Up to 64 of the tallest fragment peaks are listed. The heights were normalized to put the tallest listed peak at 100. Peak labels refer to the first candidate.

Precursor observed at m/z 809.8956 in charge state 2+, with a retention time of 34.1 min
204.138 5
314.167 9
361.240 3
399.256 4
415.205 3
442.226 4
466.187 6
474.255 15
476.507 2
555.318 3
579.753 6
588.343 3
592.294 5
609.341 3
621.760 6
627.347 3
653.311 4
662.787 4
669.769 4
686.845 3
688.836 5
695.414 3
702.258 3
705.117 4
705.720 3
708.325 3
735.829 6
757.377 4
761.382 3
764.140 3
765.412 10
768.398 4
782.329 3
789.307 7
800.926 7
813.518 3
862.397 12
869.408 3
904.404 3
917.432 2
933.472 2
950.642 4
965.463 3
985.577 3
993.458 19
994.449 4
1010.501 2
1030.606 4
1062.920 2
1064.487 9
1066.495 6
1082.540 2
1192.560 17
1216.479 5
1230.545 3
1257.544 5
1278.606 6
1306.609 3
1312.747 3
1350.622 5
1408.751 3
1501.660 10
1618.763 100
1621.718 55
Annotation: 862.397 y7, 993.458 y8 +M, 1064.487 y9 +A, 1192.560 y10 +Q, 653.311 y11(2+) +I, 688.836 y12(2+) +A, 314.167 b3 +LEA, 555.318 b5 +IQ, 757.377 b7 +AM, 917.432 b8 +C[+57.0215]
Proposed peptide: LEAIQAMC[+57.0215]DIAIDR (99%)
Formula: C67H115N19O23S2
Mass error: -5.4 ppm
Share of listed intensity explained: 18%
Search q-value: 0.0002
Source protein: Oxo-4-hydroxy-4-carboxy-5-ureidoimidazoline decarboxylase domain-containing protein (PDIGIT_LOCUS14164, A0A9W4UU27)
Residues: 158-171

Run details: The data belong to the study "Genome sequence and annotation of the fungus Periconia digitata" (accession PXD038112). Sample: Periconia digitata. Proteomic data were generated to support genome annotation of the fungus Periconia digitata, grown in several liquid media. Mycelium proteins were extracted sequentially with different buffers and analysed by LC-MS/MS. The sample: strain: Y3 (CNCM I-4278); material: mycelium. The digesting enzyme was trypsin. Mass spectrometer used: timsTOF Pro.